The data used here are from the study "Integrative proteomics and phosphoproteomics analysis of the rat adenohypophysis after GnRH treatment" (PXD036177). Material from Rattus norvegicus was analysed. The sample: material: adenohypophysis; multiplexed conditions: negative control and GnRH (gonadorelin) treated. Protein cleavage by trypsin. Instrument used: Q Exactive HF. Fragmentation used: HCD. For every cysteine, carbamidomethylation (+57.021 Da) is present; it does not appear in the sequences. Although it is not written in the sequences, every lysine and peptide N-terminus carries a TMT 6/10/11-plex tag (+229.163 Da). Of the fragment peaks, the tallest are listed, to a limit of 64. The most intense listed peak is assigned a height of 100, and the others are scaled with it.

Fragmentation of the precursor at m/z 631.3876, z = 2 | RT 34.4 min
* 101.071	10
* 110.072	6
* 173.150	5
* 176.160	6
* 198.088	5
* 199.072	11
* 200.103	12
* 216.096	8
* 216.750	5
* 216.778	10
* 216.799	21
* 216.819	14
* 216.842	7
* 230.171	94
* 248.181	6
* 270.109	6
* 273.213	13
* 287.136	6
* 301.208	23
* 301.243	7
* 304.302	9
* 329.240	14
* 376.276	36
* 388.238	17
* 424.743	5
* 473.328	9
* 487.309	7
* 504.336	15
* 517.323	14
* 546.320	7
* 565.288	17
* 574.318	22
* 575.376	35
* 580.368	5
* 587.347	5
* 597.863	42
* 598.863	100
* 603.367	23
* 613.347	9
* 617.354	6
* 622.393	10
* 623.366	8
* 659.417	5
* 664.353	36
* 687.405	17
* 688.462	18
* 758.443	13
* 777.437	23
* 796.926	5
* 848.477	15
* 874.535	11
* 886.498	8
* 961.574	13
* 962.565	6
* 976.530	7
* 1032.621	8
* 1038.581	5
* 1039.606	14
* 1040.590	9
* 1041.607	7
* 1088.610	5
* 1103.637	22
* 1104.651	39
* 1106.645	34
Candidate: ASWIAQK
Estimated confidence: 99%
Molecular formula: C53[13C]8H98N12[15N]2O14; Mass error: +0.8 ppm; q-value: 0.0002; From protein: Di-N-acetylchitobiase (Ctbs, Q01460); Residues the ladder does not order: none
Matched peaks: 101.071 -> imm Q, 230.171 -> cleaved tag, 273.213 -> a1, 301.208 -> b1, 376.276 -> y1, 388.238 -> b2, 487.309 -> y2-NH3, 504.336 -> y2, 546.320 -> a3, 574.318 -> b3, 575.376 -> y3, 622.393 -> p-H2O 2+, 687.405 -> b4, 688.462 -> y4, 758.443 -> b5, 874.535 -> y5, 886.498 -> b6, 961.574 -> y6